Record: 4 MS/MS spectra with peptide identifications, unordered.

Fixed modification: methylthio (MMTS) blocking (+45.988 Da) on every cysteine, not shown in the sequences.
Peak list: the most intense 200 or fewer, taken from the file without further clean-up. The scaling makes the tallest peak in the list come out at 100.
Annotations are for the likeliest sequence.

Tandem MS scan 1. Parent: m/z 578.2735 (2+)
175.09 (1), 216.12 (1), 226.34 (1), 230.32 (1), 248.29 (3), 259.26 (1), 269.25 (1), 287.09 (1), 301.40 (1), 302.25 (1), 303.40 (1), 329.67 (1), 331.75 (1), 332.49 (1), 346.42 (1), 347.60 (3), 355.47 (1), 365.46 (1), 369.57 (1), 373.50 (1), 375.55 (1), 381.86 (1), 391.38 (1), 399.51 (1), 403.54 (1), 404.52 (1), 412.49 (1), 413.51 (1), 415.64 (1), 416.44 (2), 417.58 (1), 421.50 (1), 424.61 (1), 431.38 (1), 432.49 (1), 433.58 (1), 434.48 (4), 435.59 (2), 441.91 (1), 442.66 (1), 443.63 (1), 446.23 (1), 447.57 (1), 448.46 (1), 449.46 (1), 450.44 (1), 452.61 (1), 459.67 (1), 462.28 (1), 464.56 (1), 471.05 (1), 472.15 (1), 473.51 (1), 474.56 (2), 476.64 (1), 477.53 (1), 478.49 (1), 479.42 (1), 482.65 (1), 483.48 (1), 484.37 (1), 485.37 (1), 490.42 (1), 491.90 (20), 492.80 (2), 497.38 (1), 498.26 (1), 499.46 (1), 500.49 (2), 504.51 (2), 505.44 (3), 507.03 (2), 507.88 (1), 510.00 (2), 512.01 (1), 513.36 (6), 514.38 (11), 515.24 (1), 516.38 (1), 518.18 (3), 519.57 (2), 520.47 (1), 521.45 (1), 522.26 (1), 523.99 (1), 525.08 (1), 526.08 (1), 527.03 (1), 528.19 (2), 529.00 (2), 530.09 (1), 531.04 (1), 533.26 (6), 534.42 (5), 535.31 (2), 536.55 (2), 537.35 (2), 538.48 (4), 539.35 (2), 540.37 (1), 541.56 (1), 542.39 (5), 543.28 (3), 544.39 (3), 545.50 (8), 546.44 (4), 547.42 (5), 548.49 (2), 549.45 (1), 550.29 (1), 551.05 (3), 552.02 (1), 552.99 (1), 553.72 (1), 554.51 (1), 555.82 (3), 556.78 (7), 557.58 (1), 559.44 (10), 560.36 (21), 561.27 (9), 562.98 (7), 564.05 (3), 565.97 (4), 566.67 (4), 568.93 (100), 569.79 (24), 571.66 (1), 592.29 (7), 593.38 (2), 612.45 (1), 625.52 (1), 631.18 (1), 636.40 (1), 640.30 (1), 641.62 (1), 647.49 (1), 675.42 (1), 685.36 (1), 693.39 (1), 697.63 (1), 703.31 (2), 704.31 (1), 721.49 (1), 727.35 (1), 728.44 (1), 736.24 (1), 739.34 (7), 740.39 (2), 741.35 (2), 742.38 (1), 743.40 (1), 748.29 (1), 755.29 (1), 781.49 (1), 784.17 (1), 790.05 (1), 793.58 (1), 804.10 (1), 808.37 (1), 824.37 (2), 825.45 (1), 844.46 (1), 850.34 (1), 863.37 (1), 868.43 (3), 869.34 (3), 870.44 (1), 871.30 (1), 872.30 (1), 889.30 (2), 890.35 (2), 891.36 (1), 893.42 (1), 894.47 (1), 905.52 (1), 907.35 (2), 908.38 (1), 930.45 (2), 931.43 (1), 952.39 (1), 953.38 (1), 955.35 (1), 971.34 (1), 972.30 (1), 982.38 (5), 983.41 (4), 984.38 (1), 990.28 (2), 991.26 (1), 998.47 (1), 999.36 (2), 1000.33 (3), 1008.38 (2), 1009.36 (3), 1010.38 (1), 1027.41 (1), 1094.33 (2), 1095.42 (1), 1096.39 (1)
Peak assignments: 592.29 [y6], 739.34 [y7 +M[+15.9949]], 868.43 [y8 +E], 982.38 [y9 +N], 491.90 [y9²⁺], 542.39 [y10²⁺ +T], 1008.38 [b10], 518.18 [y5-NH3], 889.30 [b9-H2O], 568.93 [precursor-H2O²⁺], 593.38 [y6+i], 740.39 [y7+i], 983.41 [y9+i]
Possible sequences:
#1 ATNEM[+15.9949]GTSVTK as its M+1 isotope (secure, 99%)
Source protein: Uncharacterized protein (BEMITA_LOCUS10846, A0A9P0AKB1) | Taxon: Bemisia tabaci

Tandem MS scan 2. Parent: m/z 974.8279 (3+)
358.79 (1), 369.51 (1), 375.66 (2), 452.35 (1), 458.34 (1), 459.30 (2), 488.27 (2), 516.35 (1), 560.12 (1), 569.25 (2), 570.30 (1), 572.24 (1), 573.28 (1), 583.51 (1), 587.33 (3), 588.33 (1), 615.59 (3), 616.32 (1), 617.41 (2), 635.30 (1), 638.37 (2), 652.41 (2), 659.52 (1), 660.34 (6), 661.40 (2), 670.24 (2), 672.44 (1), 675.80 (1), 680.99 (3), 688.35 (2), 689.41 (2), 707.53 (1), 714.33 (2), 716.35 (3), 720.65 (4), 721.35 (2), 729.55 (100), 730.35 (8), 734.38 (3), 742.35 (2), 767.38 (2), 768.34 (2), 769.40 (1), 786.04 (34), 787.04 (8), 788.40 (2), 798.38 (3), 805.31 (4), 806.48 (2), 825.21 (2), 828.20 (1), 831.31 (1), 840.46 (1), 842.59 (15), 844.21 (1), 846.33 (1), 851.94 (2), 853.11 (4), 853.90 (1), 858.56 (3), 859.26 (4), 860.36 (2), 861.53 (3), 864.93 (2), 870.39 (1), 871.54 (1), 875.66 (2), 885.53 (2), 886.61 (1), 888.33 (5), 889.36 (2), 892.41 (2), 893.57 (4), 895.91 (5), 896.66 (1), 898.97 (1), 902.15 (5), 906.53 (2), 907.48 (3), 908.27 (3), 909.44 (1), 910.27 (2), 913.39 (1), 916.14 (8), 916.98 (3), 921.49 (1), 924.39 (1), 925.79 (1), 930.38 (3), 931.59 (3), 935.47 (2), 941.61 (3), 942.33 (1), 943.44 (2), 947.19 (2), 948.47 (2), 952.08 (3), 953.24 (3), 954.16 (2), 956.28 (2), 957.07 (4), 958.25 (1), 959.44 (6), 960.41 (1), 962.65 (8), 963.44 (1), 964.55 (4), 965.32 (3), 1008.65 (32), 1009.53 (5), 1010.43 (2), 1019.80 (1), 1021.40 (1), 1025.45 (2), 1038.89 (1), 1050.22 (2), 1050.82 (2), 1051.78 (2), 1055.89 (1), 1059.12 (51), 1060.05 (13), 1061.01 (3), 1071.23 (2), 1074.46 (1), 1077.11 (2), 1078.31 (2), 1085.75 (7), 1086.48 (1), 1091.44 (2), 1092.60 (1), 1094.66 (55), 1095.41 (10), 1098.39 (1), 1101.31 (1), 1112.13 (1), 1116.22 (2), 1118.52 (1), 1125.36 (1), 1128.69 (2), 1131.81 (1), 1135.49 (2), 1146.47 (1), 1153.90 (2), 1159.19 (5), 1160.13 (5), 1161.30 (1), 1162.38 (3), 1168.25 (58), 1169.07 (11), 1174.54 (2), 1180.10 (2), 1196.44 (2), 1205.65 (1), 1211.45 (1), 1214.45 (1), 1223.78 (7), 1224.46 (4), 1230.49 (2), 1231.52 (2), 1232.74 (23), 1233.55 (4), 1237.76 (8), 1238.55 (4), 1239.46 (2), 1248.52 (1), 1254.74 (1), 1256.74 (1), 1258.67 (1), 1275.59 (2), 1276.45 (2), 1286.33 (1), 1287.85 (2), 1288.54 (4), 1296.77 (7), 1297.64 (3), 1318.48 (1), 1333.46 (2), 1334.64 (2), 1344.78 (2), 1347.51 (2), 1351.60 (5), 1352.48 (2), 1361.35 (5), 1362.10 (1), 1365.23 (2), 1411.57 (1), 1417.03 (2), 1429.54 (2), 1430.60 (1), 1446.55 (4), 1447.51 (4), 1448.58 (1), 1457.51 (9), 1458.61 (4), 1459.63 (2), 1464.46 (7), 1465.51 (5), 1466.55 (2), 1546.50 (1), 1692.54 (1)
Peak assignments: 788.40 [y7], 1457.51 [y14], 729.55 [y14²⁺], 786.04 [y15²⁺ +L], 842.59 [y16²⁺ +L], 1008.65 [y19²⁺ +ANF], 1059.12 [y20²⁺ +T], 1094.66 [y21²⁺ +A], 1168.25 [y22²⁺ +F], 1232.74 [y23²⁺ +E], 805.31 [b7], 1464.46 [b13], 1180.10 [b22²⁺], 806.48 [b7+i], 1458.61 [y14+i], 1465.51 [b13+i]
Possible sequences:
#1 VTEQEFATANFLLPGGQSENKPSTLSR as its M+1 isotope (secure, 99%)
Source protein: ATP-citrate synthase (BEMITA_LOCUS6533, A0A7S5LK56) | Taxon: Bemisia tabaci

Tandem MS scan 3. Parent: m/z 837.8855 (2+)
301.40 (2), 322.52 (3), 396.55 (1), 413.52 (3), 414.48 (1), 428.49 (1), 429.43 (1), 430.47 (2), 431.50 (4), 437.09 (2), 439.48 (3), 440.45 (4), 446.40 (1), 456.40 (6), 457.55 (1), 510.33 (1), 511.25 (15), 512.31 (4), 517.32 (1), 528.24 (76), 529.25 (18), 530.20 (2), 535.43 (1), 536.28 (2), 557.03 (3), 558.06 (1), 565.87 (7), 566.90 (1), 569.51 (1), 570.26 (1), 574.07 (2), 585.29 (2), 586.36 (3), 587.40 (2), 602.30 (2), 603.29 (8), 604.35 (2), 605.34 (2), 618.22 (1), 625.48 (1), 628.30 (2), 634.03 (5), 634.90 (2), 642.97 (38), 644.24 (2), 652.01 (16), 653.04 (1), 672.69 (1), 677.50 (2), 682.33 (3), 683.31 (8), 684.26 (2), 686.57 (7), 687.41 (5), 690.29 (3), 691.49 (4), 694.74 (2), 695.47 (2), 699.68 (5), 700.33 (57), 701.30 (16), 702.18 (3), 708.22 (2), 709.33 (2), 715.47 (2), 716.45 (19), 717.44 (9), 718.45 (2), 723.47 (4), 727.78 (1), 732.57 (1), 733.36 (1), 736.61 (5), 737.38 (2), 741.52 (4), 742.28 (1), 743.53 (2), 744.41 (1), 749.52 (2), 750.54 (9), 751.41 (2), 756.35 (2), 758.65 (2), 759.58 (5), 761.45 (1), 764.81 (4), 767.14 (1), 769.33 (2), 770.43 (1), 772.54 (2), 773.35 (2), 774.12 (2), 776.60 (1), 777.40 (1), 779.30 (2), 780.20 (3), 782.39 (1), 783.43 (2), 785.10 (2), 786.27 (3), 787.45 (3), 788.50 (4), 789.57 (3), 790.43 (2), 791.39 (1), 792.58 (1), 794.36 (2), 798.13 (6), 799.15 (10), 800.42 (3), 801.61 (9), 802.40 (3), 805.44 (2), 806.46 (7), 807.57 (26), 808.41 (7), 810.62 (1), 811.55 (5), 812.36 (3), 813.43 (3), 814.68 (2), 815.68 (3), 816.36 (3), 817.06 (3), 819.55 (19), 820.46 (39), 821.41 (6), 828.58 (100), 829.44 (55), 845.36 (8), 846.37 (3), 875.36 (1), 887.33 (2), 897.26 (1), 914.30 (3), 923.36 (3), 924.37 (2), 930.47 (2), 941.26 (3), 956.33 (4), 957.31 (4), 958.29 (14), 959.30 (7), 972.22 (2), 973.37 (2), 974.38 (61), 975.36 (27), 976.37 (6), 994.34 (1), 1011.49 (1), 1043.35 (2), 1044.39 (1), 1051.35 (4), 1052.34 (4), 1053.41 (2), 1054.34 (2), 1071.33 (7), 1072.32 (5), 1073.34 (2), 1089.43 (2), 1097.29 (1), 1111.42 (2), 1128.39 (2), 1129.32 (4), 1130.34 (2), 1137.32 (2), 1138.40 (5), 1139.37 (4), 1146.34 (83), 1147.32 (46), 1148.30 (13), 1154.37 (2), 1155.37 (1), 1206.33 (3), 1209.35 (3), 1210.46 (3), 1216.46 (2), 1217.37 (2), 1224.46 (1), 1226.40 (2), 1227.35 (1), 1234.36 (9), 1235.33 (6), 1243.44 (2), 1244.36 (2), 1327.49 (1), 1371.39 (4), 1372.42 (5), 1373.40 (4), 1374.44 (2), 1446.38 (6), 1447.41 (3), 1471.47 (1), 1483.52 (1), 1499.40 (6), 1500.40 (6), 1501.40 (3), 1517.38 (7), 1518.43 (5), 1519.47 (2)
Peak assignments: 603.29 [y4], 716.45 [y5 +L], 845.36 [y6 +E], 974.38 [y7 +E], 1146.34 [y9 +GD], 528.24 [b6], 700.33 [b8 +GD], 958.29 [b10 +EE], 1234.36 [b12 +LY], 1243.44 [y10-H2O], 511.25 [b6-NH3], 682.33 [b8-H2O], 683.31 [b8-NH3], 941.26 [b10-NH3], 1054.34 [b11-NH3], 1216.46 [b12-H2O], 750.54 [b14²⁺ or y14-H2O²⁺], 828.58 [precursor-H2O²⁺], 512.31 [b6-NH3+i], 529.25 [b6+i], 604.35 [y4+i], 684.26 [b8-NH3+i], 701.30 [b8+i], 717.44 [y5+i], 846.37 [y6+i], 959.30 [b10+i], 975.36 [y7+i], 1147.32 [y9+i], 1217.37 [b12-H2O+i], 1235.33 [b12+i], 1244.36 [y10-H2O+i]
Possible sequences:
#1 RAGAGDGDEELYHQR as its M+1 isotope (secure, 99%)
Source protein: Lamin (BEMITA_LOCUS12440, A0A9P0F6I9) | Taxon: Bemisia tabaci

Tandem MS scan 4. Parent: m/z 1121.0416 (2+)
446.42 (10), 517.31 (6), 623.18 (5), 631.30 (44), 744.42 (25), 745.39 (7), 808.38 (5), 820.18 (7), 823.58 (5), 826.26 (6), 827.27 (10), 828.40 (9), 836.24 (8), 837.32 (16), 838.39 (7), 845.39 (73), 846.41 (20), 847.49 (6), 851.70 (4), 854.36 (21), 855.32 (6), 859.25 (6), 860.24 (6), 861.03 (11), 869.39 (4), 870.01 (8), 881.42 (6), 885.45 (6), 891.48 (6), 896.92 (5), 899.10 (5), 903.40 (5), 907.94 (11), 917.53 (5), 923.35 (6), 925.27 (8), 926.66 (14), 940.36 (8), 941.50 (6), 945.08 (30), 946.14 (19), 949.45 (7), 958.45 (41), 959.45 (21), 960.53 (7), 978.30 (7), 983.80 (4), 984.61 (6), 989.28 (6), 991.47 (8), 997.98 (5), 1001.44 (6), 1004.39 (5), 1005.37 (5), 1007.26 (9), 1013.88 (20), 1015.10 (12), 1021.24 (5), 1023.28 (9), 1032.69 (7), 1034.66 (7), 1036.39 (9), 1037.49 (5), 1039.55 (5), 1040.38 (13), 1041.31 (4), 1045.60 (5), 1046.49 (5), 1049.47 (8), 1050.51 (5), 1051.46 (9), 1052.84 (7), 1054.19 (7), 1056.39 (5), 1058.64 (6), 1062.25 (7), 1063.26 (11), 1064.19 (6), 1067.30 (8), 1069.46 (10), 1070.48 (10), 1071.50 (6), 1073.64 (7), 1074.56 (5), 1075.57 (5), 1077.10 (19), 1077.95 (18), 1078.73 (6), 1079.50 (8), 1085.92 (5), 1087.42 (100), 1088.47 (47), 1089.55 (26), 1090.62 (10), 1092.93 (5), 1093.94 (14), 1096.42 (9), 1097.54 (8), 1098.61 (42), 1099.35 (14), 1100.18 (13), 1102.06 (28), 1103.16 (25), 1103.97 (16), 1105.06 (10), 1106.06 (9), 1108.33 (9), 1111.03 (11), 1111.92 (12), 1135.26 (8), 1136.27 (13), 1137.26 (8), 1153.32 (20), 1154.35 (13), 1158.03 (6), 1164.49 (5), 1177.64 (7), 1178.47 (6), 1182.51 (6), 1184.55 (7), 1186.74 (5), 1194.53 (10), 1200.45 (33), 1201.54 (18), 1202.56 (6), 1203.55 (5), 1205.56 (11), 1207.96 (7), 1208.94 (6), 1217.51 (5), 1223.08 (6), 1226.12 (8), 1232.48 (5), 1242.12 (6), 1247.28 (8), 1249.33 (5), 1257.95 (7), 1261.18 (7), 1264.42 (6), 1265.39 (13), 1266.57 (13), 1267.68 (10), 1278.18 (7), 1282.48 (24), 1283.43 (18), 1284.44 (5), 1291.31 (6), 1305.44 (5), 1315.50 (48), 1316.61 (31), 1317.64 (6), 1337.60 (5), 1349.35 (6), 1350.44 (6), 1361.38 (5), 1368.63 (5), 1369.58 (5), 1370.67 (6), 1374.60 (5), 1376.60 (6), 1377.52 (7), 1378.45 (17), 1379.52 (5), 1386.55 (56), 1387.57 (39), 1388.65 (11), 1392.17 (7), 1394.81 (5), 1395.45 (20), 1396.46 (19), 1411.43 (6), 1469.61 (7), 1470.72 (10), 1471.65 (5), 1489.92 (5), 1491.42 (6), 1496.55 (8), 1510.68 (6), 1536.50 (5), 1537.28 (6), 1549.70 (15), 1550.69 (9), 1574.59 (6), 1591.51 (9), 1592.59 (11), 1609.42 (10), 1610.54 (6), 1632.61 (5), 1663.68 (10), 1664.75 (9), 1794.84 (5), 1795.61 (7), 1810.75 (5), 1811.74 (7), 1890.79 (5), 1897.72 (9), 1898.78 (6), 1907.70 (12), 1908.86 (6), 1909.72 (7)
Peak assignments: 517.31 [y5], 631.30 [y6 +N], 744.42 [y7 +I], 845.39 [y8 +T], 958.45 [y9 +L], 1087.42 [y10 +E], 1200.45 [y11 +I], 1315.50 [y12 +D], 1386.55 [y13 +A], 1549.70 [y14 +Y], 1663.68 [y15 +N], 1810.75 [y16 +M[+15.9949]], 1897.72 [y17 +S], 1013.88 [y18²⁺ +E], 854.36 [b7], 925.27 [b8 +A], 1040.38 [b9 +D], 1153.32 [b10 +I], 1282.48 [b11 +E], 1395.45 [b12 +L], 1496.55 [b13 +T], 1794.84 [b16 +INA], 1907.70 [b17 +L], 827.27 [y8-H2O], 1069.46 [y10-H2O], 1182.51 [y11-H2O], 1368.63 [y13-H2O], 1369.58 [y13-NH3], 836.24 [b7-H2O], 837.32 [b7-NH3], 1023.28 [b9-NH3], 1135.26 [b10-H2O], 1136.27 [b10-NH3], 1264.42 [b11-H2O], 1265.39 [b11-NH3], 1377.52 [b12-H2O], 1378.45 [b12-NH3], 1591.51 [b14-H2O], 1592.59 [b14-NH3], 1890.79 [b17-NH3], 826.26 [a7], 745.39 [y7+i], 838.39 [b7-NH3+i], 846.41 [y8+i], 855.32 [b7+i], 959.45 [y9+i], 1041.31 [b9+i], 1088.47 [y10+i], 1137.26 [b10-NH3+i], 1154.35 [b10+i], 1201.54 [y11+i], 1266.57 [b11-NH3+i], 1283.43 [b11+i], 1316.61 [y12+i], 1379.52 [b12-NH3+i], 1387.57 [y13+i], 1396.46 [b12+i], 1550.69 [y14+i], 1664.75 [y15+i], 1811.74 [y16+i], 1898.78 [y17+i], 1908.86 [b17+i]
Possible sequences:
#1 NVESM[+15.9949]NYADIELTINALGEK as its M+1 isotope (secure, 99%)
Source protein: Dihydrolipoyllysine-residue succinyltransferase component of 2-oxoglutarate dehydrogenase complex, mitochondrial (BEMITA_LOCUS12529, A0A9P0AL54) | Taxon: Bemisia tabaci

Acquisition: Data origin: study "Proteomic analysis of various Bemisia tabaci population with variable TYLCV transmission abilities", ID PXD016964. Organism: Bemisia tabaci. Whole-body proteomes of nine laboratory-reared whitefly populations from two cryptic species (MEAM1 and MED) differing in their ability to transmit Tomato yellow leaf curl virus were compared. The aim was to find insect and bacterial symbiont proteins associated with efficient virus transmission, with three biological and three technical replicates per population. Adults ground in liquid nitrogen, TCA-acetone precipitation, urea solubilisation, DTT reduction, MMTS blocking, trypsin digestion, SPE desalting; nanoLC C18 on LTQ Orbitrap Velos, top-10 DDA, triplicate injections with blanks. Recorded for this sample: material: whole adult insects; medium: cotton seedlings. Proteins were subjected to digestion with trypsin. Measurements were performed with LTQ Orbitrap Velos as the instrument. Fragment m/z values are accurate only to about 0.5.